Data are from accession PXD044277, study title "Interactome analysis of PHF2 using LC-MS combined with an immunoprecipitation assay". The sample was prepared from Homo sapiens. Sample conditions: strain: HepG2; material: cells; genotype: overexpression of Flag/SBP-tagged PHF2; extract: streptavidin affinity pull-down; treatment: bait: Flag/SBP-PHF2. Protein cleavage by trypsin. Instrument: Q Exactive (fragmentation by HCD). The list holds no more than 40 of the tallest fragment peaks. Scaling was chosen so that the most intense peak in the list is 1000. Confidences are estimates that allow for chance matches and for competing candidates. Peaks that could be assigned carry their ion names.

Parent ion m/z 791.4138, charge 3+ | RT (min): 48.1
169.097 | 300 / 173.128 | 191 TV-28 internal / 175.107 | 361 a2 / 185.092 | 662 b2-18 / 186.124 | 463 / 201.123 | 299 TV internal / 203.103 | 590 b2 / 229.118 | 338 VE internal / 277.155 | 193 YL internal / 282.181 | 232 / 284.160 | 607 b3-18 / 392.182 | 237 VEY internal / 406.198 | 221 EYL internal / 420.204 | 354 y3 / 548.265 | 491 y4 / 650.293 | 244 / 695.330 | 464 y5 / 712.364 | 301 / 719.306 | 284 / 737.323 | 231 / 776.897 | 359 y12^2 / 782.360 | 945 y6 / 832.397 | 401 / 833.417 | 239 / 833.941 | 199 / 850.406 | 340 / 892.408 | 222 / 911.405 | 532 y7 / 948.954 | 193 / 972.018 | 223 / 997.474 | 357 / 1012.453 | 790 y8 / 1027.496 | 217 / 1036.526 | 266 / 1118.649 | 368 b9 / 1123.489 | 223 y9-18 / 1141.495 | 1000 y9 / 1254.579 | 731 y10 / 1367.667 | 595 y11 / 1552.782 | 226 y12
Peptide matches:
1. TTVEYLIK(cam)LLETESFQMNR: fairly confident
Modifications: carbamidomethylation on K8; Chemical formula: C105H170N26O34S; Share of listed intensity explained: 70%; Backbone bonds with an ion: 11 of 18; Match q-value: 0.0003; Species: Homo sapiens